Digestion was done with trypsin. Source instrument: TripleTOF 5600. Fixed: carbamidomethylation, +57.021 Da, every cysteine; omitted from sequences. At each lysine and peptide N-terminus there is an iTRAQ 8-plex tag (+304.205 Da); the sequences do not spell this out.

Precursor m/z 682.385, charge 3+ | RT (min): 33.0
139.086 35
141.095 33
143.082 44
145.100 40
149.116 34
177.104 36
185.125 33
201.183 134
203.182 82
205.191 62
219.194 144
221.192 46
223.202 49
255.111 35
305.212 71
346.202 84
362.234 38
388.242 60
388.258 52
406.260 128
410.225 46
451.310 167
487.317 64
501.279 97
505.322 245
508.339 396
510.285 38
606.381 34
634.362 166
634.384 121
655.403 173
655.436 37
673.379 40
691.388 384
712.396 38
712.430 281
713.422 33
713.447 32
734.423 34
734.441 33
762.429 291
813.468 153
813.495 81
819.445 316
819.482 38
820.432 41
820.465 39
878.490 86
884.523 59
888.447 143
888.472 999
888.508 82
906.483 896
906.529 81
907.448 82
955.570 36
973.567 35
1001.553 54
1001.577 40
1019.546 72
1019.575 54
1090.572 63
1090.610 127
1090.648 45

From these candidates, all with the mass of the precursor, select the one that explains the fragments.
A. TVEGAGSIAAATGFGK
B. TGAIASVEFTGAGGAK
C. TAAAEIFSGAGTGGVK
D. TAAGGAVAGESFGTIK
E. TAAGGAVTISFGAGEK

Choose A, TVEGAGSIAAATGFGK. Looking at matched b and y ions, we get 17 for A, 3 for B, 3 for C, 3 for D and 3 for E.

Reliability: secure, 99%
Peak labels: 143.082 AA internal, 305.212 intact tag, 406.260 b(1)+, 451.310 y(1)+, 487.317 b(2)-H2O+, 505.322 b(2)+, 508.339 y(2)+, 606.381 a(3)+, 634.362 b(3)+, 655.403 y(3)+, 673.379 b(4)-H2O+, 691.388 b(4)+, 712.430 y(4)+, 762.429 b(5)+, 813.468 y(5)+, 819.445 b(6)+, 820.465 y(15)++, 878.490 a(7)+, 884.523 y(6)+, 888.472 b(7)-H2O+, 906.483 b(7)+, 955.570 y(7)+, 1001.553 b(8)-H2O+, 1019.575 b(8)+, 1090.610 b(9)+